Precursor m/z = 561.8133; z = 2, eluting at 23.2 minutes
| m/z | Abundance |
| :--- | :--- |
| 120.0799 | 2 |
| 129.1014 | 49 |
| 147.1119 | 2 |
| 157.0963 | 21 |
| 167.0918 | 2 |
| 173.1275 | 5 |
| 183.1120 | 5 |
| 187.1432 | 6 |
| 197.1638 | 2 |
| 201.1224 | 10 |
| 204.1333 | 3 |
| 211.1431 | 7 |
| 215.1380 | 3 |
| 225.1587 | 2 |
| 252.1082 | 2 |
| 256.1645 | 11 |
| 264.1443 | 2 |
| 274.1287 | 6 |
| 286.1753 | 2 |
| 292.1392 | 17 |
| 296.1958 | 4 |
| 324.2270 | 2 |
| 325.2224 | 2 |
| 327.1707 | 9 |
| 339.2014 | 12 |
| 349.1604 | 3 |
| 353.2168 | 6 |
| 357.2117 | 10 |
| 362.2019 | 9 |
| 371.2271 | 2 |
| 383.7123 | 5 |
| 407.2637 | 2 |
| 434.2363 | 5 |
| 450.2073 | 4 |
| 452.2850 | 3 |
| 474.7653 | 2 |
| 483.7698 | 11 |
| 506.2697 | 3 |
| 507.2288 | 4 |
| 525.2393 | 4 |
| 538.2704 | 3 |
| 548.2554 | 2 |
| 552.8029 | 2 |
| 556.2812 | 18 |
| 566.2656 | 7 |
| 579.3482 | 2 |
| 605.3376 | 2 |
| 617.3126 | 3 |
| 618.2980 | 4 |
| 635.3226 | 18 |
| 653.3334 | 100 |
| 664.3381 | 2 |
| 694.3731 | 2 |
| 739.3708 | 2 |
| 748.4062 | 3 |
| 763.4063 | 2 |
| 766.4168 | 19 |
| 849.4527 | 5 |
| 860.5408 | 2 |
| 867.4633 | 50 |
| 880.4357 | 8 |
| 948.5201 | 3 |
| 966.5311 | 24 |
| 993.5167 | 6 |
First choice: GVVTLPH[+57.0215]GTGK (confidence 0.75); something else (confidence 0.25)
Neutral mass: 1121.612 Da
Fragment annotation:
| m/z | ion |
|---|---|
| 129.1014 | a2 |
| 147.1119 | y1 |
| 157.0963 | b2 |
| 173.1275 | internal-VT-CO |
| 183.1120 | internal-VT-H2O |
| 187.1432 | internal-TL-CO |
| 201.1224 | internal-VT |
| 204.1333 | y2 |
| 211.1431 | internal-LP |
| 215.1380 | internal-TL |
| 252.1082 | internal-H[+57.0215]G |
| 256.1645 | b3 |
| 264.1443 | internal-PH[+57.0215]-CO |
| 292.1392 | internal-PH[+57.0215] |
| 327.1707 | y6++ |
| 339.2014 | b4-H2O |
| 349.1604 | internal-PH[+57.0215]G |
| 357.2117 | b4 |
| 362.2019 | y4 |
| 383.7123 | y7++ |
| 434.2363 | y8++ |
| 450.2073 | internal-PH[+57.0215]GT |
| 452.2850 | b5-H2O |
| 474.7653 | y9-H2O++ |
| 483.7698 | y9++ |
| 506.2697 | internal-TLPH[+57.0215] |
| 507.2288 | internal-PH[+57.0215]GTG |
| 538.2704 | y5-H2O |
| 556.2812 | y5 |
| 635.3226 | y6-H2O |
| 653.3334 | y6 |
| 748.4062 | y7-H2O |
| 766.4168 | y7 |
| 849.4527 | y8-H2O |
| 867.4633 | y8 |
| 948.5201 | y9-H2O |
| 966.5311 | y9 |

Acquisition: The sample derives from Flavobacterium johnsoniae UW101. Digestion protease: trypsin. Instrument of acquisition: Orbitrap Fusion Lumos.